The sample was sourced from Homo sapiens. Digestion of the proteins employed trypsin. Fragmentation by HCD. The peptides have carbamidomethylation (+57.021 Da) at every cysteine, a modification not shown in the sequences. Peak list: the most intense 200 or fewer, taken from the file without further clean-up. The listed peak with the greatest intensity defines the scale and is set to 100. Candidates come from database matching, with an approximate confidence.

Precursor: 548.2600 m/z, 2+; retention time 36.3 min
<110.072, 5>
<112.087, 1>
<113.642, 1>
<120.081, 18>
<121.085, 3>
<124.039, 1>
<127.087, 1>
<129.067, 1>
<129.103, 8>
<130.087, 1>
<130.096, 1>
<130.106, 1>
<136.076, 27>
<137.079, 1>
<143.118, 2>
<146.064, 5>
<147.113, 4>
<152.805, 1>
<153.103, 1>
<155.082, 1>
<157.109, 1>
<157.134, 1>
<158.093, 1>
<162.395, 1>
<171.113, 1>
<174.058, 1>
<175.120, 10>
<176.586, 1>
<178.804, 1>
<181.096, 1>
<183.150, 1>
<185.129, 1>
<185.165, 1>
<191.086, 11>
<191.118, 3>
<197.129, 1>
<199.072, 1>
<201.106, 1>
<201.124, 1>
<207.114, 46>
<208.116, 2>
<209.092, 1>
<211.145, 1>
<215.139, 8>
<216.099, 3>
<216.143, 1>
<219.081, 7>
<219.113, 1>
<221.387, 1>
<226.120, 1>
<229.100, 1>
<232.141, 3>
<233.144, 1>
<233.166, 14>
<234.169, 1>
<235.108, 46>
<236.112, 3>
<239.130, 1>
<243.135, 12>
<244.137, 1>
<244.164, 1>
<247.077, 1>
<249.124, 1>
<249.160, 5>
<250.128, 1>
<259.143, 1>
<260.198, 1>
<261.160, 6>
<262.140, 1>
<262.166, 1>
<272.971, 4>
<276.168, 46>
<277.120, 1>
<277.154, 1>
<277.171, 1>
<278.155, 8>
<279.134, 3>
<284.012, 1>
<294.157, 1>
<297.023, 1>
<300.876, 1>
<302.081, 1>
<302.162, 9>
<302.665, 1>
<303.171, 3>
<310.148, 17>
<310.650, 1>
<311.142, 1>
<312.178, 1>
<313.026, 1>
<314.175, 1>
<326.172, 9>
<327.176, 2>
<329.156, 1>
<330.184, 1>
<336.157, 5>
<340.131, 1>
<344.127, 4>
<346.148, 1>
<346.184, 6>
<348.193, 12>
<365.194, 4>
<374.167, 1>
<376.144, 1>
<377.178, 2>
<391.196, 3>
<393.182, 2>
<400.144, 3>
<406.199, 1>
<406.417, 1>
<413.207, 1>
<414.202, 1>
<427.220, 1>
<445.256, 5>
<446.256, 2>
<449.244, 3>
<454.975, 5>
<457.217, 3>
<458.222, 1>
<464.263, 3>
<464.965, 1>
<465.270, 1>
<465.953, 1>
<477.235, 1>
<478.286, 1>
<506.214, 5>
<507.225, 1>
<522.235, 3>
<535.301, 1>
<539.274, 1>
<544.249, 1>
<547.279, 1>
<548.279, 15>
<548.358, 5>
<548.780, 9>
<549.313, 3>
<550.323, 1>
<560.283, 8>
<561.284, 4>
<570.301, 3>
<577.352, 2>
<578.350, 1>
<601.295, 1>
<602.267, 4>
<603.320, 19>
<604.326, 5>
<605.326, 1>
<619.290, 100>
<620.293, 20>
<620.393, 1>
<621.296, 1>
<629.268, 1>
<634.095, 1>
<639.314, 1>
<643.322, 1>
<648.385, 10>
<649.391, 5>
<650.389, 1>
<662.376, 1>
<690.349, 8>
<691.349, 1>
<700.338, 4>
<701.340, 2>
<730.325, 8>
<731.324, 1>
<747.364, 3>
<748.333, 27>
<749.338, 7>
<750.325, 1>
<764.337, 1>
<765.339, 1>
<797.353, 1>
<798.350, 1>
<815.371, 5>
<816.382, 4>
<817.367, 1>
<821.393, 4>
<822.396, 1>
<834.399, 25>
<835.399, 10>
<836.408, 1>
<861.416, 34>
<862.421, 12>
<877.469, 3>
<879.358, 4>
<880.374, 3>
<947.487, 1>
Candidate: AYLQ[Deamidated]PMDTR
Posterior probability: 0.90
Not ruled out: none found
PTMs: deamidation on Q4 | Formula: C47H74N12O16S | Theoretical neutral mass: 1094.5066 Da | Precursor mass error: -1.1 ppm | Bond coverage: 7 of 8 | Precursor neutral mass: 1094.505 Da
Assigned peaks: 175.120 is y1, 276.168 is y2, 391.196 is y3, 522.235 is y4, 619.290 is y5, 310.148 is y5^2, 748.333 is y6, 861.416 is y7, 235.108 is b2, 348.193 is b3, 477.235 is b4, 157.109 is y1-H2O, 158.093 is y1-NH3, 259.143 is y2-NH3, 374.167 is y3-NH3, 602.267 is y5-NH3, 730.325 is y6-H2O, 330.184 is b3-H2O, 207.114 is a2, 449.244 is a4, 201.106 is int. PM-CO, 215.139 is int. LQ[Deamidated]-CO, 219.081 is int. MD-CO, 229.100 is int. PM, 243.135 is int. LQ[Deamidated], 247.077 is int. MD, 249.160 is int. YL-CO, 277.154 is int. YL, 344.127 is int. PMD, 406.199 is int. YLQ[Deamidated], 112.087 is imm. R-NH3, 136.076 is imm. Y, 137.079 is imm. Y M+1, 208.116 is a2 M+1, 216.143 is int. LQ[Deamidated]-CO M+1, 236.112 is b2 M+1, 244.137 is int. LQ[Deamidated] M+1, 277.171 is y2 M+1, 310.650 is y5^2 M+1, 620.293 is y5 M+1, 621.296 is y5 M+2, 731.324 is y6-H2O M+1, 749.338 is y6 M+1, 862.421 is y7 M+1